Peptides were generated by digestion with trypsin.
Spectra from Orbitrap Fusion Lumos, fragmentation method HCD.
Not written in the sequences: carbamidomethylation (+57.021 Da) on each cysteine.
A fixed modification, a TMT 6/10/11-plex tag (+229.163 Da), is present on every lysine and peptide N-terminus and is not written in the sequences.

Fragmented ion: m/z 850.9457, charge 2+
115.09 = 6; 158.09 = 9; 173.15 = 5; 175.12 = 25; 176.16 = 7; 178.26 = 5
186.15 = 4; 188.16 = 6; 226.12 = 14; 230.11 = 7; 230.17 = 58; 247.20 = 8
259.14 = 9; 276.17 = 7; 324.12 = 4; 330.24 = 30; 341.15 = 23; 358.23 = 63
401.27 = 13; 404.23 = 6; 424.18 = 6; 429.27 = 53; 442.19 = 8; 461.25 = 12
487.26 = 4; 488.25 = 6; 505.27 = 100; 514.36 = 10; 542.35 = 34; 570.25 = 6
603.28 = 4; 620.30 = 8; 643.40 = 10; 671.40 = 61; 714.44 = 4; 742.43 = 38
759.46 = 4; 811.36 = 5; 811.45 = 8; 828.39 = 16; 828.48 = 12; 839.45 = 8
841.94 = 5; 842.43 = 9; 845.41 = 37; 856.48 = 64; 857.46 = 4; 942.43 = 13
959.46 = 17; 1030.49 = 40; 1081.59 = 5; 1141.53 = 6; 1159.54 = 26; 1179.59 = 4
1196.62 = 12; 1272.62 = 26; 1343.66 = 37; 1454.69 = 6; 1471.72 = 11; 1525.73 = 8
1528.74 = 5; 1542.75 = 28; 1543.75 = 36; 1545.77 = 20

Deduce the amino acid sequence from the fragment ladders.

A neutral mass of 1699.877 Da follows from the precursor at m/z 850.9457 with charge 2+.

Take water plus a proton (19.018) as the start and read the y series from the C-terminus:
y1 175.12: +156.10 = R
y2 276.17: +101.05 = T
y3 404.23: +128.06 = Q
y4 505.27: +101.04 = T
y5 620.30: +115.03 = D
y7 845.41: +225.11 = a mass that would fit P + Q
y8 959.46: +114.05 = N
y9 1030.49: +71.03 = A
y10 1159.54: +129.05 = E
y11 1272.62: +113.08 = L/I
y12 1343.66: +71.04 = A
Delta mass, final y ion to intact peptide (MH+): 357.22 = Q with the terminal +229.16

b ions: N-terminus first, starting mass one proton (1.007):
b1 358.23: +357.22 = Q with the terminal +229.16
b2 429.27: +71.04 = A
b3 542.35: +113.08 = L/I
b4 671.40: +129.05 = E
b5 742.43: +71.03 = A
b6 856.48: +114.05 = N
b8 1081.59: +225.11 = a mass that would fit P + Q
b9 1196.62: +115.03 = D

What the steps support is QALEAN<gap 225.11>DTQTR; they leave the rest open. Mass does not tell L from I, so L stands for either.

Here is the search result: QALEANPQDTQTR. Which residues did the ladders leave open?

PQ weighs 225.111, for the gap of 225.11.
Peptide mass: 1699.869 Da (calculated).

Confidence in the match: secure
Fragment annotation: 158.09 (y1-NH3), 175.12 (y1), 226.12 (internal-PQ), 230.11 (internal-TQ), 230.17 (whole tag), 259.14 (y2-NH3), 276.17 (y2), 330.24 (a1), 341.15 (internal-PQD), 358.23 (b1), 401.27 (a2), 404.23 (y3), 429.27 (b2), 442.19 (internal-PQDT), 487.26 (y4-H2O), 488.25 (y4-NH3), 505.27 (y4), 514.36 (a3), 542.35 (b3), 570.25 (internal-PQDTQ), 603.28 (y5-NH3), 620.30 (y5), 643.40 (a4), 671.40 (b4), 714.44 (a5), 742.43 (b5), 828.39 (y7-NH3), 828.48 (a6), 839.45 (b6-NH3), 841.94 (parent-H2O 2+), 842.43 (parent-NH3 2+), 845.41 (y7), 856.48 (b6), 942.43 (y8-NH3), 959.46 (y8), 1030.49 (y9), 1081.59 (b8), 1141.53 (y10-H2O), 1159.54 (y10), 1179.59 (b9-NH3), 1196.62 (b9), 1272.62 (y11), 1343.66 (y12)